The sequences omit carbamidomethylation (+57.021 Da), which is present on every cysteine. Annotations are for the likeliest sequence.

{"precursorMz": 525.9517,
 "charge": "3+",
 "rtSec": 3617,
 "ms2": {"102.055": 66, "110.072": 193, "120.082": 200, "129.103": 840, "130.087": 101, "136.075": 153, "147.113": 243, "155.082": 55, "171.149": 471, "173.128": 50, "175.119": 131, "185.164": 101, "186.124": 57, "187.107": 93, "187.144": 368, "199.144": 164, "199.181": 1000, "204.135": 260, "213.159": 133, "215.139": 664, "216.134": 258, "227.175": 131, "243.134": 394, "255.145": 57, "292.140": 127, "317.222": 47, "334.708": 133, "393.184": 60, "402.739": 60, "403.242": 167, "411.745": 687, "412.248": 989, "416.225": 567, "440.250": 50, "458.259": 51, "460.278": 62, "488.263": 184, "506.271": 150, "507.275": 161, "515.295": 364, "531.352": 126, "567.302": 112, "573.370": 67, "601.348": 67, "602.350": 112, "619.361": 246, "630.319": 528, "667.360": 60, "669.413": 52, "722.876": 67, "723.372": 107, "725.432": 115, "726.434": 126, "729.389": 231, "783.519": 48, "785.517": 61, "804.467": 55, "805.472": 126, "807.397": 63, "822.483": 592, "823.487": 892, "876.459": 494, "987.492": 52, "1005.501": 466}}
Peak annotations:
175.12  y(1)
416.23  y(4)
515.30  y(5)
630.32  y(6)
729.39  y(7)
876.46  y(8)
1005.50  y(9)
567.30  y(10)++
667.36  y(12)++
243.13  b(2)
255.15  y(2)-NH3
987.49  y(9)-H2O
722.88  y(13)-H2O++
723.37  y(13)-NH3++
215.14  a(2)
458.26  internal ELSK
102.06  immonium E
120.08  immonium F
Call: IELSKEFVDVSGPR (near certain, 99%)
Precursor error: +1.8 ppm; Share of listed intensity explained: 31%; Cleavages seen: 9 of 13; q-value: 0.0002; Observed mass: 1574.833 Da

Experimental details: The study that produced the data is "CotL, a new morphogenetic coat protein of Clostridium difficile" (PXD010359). Species: Clostridioides difficile 630. Sample details: strain: 630; material: spores; extract: total spore proteins, urea 8 M. The enzyme used for digestion was trypsin. These are HCD spectra acquired on Q Exactive HF.